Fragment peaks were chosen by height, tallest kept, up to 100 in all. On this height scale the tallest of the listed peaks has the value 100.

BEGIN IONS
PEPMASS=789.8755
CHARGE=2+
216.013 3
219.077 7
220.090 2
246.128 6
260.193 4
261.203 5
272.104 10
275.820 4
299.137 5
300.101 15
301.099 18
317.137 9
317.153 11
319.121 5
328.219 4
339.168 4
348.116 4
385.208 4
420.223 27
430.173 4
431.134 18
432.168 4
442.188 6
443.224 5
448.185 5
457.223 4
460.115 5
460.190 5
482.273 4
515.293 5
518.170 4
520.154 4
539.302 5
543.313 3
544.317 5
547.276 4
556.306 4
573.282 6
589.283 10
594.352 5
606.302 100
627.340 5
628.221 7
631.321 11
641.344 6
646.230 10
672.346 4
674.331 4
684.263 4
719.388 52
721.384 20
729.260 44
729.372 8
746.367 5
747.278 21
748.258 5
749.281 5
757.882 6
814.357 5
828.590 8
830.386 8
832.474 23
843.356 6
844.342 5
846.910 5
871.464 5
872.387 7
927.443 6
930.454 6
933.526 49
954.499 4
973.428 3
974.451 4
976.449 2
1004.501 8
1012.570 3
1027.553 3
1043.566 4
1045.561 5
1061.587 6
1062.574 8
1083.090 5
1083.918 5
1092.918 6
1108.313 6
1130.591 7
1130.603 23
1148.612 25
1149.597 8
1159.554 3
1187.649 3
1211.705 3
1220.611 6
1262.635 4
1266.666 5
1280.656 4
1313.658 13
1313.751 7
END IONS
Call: C[Pyro-carbamidomethyl]GVMSQTLIWC[Carbamidomethyl]LK
How sure: fair
Observed mass: 1577.736 Da
Peak identities: 260.193 y2, 420.223 y3, 606.302 y4, 719.388 y5, 832.474 y6, 933.526 y7, 1061.587 y8, 1148.612 y9, 300.101 b3, 431.134 b4, 518.170 b5, 646.230 b6, 747.278 b7, 589.283 y4-NH3, 1043.566 y8-H2O, 1130.603 y9-H2O, 1262.635 y10-NH3, 631.321 y10-H2O^2, 628.221 b6-H2O, 729.260 b7-H2O, 272.104 a3, 219.077 int MS, 448.185 int MSQT, 573.282 int LIWC[Carbamidomethyl]

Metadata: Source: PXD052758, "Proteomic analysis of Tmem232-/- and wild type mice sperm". The sample is from Mus musculus. Sample conditions: material: sperm from caudal epididymis; time: 8 weeks old; multiplexed genotypes: Tmem232 knockout and wild type. Peptides were generated by digestion with trypsin. Measured on timsTOF Pro. These are deconvoluted peaks, so an ion of higher charge, the precursor included, can appear at its 1+ m/z.